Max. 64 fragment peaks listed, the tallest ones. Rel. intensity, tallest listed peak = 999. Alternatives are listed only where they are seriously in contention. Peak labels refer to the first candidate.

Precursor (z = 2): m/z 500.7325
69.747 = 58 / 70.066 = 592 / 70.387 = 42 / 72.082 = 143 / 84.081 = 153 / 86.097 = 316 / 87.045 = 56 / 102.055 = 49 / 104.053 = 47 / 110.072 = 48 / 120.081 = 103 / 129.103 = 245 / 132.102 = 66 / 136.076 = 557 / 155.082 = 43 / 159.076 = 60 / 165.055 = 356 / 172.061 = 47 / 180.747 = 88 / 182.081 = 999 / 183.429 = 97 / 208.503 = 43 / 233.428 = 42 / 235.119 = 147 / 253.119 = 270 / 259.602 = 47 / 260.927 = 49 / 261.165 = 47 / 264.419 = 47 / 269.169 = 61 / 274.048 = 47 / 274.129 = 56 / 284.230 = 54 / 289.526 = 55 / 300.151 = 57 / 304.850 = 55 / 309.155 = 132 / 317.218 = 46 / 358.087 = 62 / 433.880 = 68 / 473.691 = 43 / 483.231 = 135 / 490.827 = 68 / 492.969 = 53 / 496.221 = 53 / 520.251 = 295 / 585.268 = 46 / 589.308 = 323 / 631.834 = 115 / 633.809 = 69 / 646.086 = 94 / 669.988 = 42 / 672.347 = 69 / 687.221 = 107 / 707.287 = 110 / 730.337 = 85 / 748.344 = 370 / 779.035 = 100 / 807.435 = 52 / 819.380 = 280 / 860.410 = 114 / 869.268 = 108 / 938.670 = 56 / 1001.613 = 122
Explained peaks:
70.066,imm P
104.053,imm M
110.072,imm H
136.076,imm Y
182.081,y1
235.119,b2
253.119,y2
300.151,b6-H2O 2+
309.155,b6 2+
520.251,b5
730.337,b7-H2O
748.344,b7
819.380,b8
Proposed peptides:
  HPTPSPMAY (98%)
Chemical formula: C45H65N11O13S; Mass error: +2.0 ppm; Share of listed intensity explained: 46%; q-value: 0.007; Protein match: Transcription elongation factor SPT5 (SUPT5H, O00267); Protein's organism: Homo sapiens; Observed mass: 999.450 Da; Stretches of unproven order: H1-P2, T3-S5

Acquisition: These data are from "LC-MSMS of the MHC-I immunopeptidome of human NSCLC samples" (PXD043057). The sample material stems from Homo sapiens. Undigested sample; no protease applied. Spectra were acquired on orbitrap.